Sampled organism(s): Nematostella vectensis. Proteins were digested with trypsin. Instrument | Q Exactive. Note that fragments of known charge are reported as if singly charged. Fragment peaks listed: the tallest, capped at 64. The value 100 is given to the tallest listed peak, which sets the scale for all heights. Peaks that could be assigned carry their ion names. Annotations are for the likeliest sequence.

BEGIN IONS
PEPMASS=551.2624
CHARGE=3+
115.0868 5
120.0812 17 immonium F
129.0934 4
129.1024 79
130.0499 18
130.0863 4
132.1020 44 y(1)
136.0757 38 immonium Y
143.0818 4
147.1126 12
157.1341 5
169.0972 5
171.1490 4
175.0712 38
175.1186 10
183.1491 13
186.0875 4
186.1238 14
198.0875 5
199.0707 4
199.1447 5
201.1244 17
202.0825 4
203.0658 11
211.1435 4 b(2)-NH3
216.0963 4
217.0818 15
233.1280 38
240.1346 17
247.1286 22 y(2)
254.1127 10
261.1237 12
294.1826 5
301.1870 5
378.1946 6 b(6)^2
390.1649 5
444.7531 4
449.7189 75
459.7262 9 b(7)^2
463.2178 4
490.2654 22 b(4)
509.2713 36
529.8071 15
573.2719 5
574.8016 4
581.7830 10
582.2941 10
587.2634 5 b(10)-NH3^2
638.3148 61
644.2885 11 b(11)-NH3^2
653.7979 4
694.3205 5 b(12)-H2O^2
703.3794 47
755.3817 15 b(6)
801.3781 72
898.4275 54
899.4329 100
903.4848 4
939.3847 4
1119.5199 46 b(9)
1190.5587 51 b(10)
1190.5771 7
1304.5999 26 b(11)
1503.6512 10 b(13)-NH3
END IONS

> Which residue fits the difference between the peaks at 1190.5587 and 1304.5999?
With a residue mass of 114.0429, asparagine (N) matches the gap of 114.0412.

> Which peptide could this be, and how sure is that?
KVFDQHYSNANTDI
Confidence: 0.99

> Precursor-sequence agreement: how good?
Theoretical m/z = 551.2619, thus error = +1.0 ppm.

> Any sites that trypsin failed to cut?
No cut occurred after K1, so the count is 1.

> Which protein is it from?
Succinate--CoA ligase [ADP/GDP-forming] subunit alpha, mitochondrial (NEMVEDRAFT_v1g246109, A7SLY9), residues 318 to 331.

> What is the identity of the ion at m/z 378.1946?
At m/z 378.1946: b(6)^2, corresponding to the first 6 residues (KVFDQH), charge 2+.